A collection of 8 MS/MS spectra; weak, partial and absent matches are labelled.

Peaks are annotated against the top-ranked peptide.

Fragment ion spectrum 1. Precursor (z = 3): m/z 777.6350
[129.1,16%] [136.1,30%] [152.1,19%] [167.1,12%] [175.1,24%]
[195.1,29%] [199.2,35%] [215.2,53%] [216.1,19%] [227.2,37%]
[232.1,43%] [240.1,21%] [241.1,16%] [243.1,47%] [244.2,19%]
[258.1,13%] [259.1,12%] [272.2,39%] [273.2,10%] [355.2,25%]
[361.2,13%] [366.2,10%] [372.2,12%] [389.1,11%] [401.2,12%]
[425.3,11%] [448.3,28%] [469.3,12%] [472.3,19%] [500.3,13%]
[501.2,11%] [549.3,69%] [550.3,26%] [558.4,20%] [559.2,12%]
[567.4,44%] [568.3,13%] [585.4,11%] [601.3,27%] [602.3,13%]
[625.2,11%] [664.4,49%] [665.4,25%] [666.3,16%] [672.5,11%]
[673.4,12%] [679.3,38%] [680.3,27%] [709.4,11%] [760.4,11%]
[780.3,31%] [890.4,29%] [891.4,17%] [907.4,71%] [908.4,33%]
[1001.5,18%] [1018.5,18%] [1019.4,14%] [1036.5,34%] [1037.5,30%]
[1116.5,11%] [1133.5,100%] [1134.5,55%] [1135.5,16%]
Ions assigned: nothing assigned
Candidate: no reliable match
Neutral mass: 2329.883 Da

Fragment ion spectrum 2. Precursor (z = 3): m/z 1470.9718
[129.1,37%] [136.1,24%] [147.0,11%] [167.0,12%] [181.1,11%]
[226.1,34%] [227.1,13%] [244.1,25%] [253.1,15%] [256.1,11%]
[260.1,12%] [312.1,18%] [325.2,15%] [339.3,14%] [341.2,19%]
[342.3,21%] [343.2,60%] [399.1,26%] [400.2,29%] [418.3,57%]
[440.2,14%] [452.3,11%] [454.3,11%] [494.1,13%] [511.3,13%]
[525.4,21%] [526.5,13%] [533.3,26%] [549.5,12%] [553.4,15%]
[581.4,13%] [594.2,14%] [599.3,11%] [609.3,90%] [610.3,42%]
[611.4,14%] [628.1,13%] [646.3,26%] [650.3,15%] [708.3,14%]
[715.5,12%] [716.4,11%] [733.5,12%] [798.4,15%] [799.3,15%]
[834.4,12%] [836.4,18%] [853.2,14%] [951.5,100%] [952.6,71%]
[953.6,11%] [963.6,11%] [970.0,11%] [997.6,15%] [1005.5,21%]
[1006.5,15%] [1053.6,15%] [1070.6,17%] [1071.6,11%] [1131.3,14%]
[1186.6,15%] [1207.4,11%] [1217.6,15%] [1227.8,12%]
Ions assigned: nothing assigned
Candidate: no peptide assigned
Neutral mass: 4409.894 Da

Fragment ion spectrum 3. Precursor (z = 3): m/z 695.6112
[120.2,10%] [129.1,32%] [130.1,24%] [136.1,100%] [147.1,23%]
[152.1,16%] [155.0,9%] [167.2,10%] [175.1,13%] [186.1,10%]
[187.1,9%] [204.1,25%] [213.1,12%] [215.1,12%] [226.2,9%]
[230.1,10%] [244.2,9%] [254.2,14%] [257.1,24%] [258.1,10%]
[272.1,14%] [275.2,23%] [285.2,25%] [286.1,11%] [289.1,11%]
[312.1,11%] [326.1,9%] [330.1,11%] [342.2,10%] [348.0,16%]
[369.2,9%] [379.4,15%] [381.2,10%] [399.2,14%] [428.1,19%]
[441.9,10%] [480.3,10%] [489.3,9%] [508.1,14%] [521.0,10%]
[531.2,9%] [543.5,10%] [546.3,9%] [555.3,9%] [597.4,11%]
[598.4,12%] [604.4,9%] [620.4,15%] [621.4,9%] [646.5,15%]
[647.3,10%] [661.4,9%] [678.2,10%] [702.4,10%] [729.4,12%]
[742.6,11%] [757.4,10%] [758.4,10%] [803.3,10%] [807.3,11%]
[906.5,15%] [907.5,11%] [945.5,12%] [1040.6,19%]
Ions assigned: [(120.2, "immonium F"), (129.1, "y1-H2O"), (147.1, "y1"), (186.1, "y2-H2O"), (204.1, "y2"), (215.1, "b4^2"), (275.2, "y3"), (285.2, "b2"), (342.2, "b3"), (379.4, "y7^2"), (489.3, "y5"), (597.4, "y11^2"), (620.4, "y6"), (757.4, "y7"), (945.5, "y9")]
Candidate: HFGSS[Phospho]S[Phospho]ETFSTHMTLAGK (prob. 35%); else HFGS[Phospho]S[Phospho]SETFSTHMTLAGK (prob. 25%); else HFGS[Phospho]SS[Phospho]ETFSTHMTLAGK (prob. 20%); else HFGSS[Phospho]SET[Phospho]FSTHMTLAGK (prob. 5%)
The doubt is over which residue is modified.
Taxon: Mus musculus
Neutral mass: 2083.812 Da

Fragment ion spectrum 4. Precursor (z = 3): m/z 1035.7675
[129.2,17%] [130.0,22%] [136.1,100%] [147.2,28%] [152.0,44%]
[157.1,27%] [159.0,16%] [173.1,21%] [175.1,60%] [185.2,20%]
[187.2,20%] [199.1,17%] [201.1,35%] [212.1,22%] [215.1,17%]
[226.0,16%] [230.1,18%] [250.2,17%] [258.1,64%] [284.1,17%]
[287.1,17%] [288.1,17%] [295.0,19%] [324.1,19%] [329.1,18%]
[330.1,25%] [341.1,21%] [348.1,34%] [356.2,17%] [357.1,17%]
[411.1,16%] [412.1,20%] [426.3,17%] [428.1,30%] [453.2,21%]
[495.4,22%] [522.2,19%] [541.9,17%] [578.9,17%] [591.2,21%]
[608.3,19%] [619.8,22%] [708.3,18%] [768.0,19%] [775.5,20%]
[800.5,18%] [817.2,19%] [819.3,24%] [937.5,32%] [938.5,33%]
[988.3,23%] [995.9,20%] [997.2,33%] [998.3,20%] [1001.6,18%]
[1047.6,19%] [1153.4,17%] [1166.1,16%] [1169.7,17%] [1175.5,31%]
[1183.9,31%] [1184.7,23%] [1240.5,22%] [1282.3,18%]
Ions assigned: nothing assigned
Candidate: unassigned
Neutral mass: 3104.281 Da

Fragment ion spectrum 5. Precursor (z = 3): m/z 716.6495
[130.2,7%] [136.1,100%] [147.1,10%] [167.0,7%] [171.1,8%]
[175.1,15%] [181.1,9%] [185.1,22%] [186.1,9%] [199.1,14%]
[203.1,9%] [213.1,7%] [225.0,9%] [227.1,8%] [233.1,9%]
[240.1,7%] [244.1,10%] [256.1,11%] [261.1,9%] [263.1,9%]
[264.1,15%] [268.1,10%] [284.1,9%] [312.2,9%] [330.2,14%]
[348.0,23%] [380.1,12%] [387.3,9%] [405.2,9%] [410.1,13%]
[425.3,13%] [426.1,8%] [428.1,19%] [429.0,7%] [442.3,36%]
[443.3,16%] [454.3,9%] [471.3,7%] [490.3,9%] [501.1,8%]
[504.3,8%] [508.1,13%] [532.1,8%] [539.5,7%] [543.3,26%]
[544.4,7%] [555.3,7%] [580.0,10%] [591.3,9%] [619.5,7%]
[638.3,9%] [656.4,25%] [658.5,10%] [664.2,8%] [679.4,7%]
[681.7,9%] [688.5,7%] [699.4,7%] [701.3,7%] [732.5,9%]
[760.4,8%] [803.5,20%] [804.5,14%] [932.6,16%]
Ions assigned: [(175.1, "y1 or a2"), (203.1, "b2"), (256.1, "b3-H2O"), (425.3, "y4-NH3"), (442.3, "y4"), (454.3, "b5-H2O"), (543.3, "y5"), (544.4, "y5 M+1"), (555.3, "b6-H3PO4"), (656.4, "y6"), (664.2, "b12-H2O^2"), (699.4, "y13-H3PO4^2"), (803.5, "y7"), (932.6, "y8")]
Candidate: DSAPTT[Phospho]PTS[Phospho]PTEFLTPGLR (prob. 40%); else DSAPT[Phospho]TPTS[Phospho]PTEFLTPGLR (prob. 20%); else DSAPTTPT[Phospho]S[Phospho]PTEFLTPGLR (prob. 10%); else DSAPTTPTS[Phospho]PT[Phospho]EFLTPGLR (prob. 5%)
The doubt is over which residue is modified.
Neutral mass: 2146.927 Da

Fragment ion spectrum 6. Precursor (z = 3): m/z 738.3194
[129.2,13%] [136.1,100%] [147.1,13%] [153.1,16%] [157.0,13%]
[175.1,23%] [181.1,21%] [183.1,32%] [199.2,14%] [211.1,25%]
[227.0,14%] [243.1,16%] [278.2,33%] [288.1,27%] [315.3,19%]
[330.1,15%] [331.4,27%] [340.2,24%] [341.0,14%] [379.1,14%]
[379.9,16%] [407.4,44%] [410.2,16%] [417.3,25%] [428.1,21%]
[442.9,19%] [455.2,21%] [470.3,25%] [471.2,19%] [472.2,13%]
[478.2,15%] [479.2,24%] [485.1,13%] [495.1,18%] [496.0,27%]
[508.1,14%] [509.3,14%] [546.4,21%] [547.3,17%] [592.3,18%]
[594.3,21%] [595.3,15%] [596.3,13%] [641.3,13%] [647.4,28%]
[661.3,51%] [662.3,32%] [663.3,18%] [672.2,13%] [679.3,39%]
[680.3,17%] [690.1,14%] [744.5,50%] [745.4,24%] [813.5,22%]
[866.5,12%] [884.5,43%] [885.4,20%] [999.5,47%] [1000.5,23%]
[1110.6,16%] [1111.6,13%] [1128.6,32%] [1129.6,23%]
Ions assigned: [(157.0, "y1-H2O"), (175.1, "y1"), (181.1, "b2-H3PO4"), (278.2, "b3-H3PO4"), (288.1, "y2"), (407.4, "y7-H3PO4^2"), (417.3, "y3"), (442.9, "y8-H3PO4^2"), (479.2, "b5-H3PO4"), (546.4, "y4"), (592.3, "b6-H3PO4"), (647.4, "y5"), (661.3, "y11-H2O^2"), (679.3, "b7-H3PO4"), (680.3, "b7-H3PO4 M+1"), (744.5, "y6"), (745.4, "y6 M+1"), (813.5, "y7-H3PO4"), (884.5, "y8-H3PO4"), (885.4, "y8-H3PO4 M+1"), (1128.6, "y10-H3PO4"), (1129.6, "y10-H3PO4 M+1")]
Candidate: T[Phospho]PPSNLSPIEDAS[Phospho]PTEELR (prob. 45%); else TPPS[Phospho]NLSPIEDAS[Phospho]PTEELR (prob. 35%); else TPPSNLS[Phospho]PIEDAS[Phospho]PTEELR (prob. 15%)
The doubt is over which residue is modified.
Neutral mass: 2211.936 Da

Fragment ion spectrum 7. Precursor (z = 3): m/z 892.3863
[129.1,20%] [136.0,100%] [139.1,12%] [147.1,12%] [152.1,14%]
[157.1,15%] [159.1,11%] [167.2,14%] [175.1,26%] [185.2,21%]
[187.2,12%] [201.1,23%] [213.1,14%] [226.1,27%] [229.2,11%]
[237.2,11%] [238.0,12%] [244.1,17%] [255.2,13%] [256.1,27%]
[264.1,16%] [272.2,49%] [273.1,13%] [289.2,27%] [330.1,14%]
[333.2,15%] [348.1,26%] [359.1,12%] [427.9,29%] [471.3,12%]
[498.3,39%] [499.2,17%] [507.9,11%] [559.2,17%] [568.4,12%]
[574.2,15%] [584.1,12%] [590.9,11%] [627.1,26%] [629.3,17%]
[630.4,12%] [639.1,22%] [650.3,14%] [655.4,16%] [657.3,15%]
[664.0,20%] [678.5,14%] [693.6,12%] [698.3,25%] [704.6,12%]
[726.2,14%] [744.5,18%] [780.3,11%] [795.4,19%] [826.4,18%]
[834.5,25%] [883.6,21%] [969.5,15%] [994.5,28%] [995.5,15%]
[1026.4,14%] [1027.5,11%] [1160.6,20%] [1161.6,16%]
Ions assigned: [(157.1, "a2 or y1-H2O"), (175.1, "y1"), (185.2, "b2"), (201.1, "y3^2"), (255.2, "y2-NH3"), (256.1, "b3"), (272.2, "y2"), (498.3, "y4"), (499.2, "y4 M+1"), (568.4, "b13-H2O^2"), (574.2, "b7"), (698.3, "y6"), (826.4, "y7"), (969.5, "b11"), (994.5, "y9"), (995.5, "y9 M+1"), (1160.6, "y11-H3PO4"), (1161.6, "y11-H3PO4 M+1")]
Candidate: SPASSGSVAPQPSS[Phospho]PPS[Phospho]PAQAEPEPR (prob. 55%); else SPASSGSVAPQPS[Phospho]SPPS[Phospho]PAQAEPEPR (prob. 40%)
The doubt is over which residue is modified.
Taxon: Mus musculus
Neutral mass: 2674.137 Da

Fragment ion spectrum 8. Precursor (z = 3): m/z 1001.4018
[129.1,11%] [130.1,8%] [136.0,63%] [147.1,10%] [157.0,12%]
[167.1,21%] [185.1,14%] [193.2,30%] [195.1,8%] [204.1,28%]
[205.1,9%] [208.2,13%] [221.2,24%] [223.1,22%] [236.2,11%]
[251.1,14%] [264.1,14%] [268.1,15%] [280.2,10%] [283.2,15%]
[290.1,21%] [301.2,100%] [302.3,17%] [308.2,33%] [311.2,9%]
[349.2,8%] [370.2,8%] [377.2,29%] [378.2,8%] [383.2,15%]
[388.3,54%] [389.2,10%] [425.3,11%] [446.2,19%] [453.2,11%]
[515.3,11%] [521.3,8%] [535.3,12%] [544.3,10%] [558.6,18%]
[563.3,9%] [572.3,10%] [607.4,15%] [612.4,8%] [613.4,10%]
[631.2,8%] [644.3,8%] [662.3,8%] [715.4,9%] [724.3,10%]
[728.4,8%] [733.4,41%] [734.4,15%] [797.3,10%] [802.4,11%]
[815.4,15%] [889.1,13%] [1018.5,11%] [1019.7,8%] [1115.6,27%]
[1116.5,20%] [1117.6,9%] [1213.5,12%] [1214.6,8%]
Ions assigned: [(136.0, "immonium Y"), (147.1, "y1"), (193.2, "a2"), (195.1, "y4^2"), (204.1, "y2"), (221.2, "b2"), (280.2, "a3"), (290.1, "b3-H2O"), (301.2, "y3"), (308.2, "b3"), (370.2, "y4-H2O"), (388.3, "y4"), (389.2, "y4 M+1"), (453.2, "b4-H2O"), (515.3, "y9^2 or b10-H3PO4^2"), (535.3, "y5"), (607.4, "y11^2"), (715.4, "y7-H2O"), (733.4, "y7"), (734.4, "y7 M+1"), (802.4, "y8-H3PO4"), (1018.5, "y10-H3PO4"), (1019.7, "y10-H3PO4 M+1"), (1115.6, "y11-H3PO4"), (1116.5, "y10"), (1117.6, "y10 M+1"), (1213.5, "y11"), (1214.6, "y11 M+1")]
Candidate: GYSYFTGSS[Phospho]PPLS[Phospho]PSTPSES[Phospho]PTFSPGK (prob. 50%); else GYSYFTGS[Phospho]SPPLS[Phospho]PSTPSES[Phospho]PTFSPGK (prob. 15%); else GYSYFT[Phospho]GSSPPLS[Phospho]PSTPSES[Phospho]PTFSPGK (prob. 15%); else GYSYFTGSSPPLS[Phospho]PST[Phospho]PSES[Phospho]PTFSPGK (prob. 5%)
The doubt is over which residue is modified.
Taxon: Mus musculus
Neutral mass: 3001.184 Da

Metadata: Organism: Mus musculus. MS instrument: Orbitrap Fusion Lumos. Fragment m/z values are accurate only to about 0.5.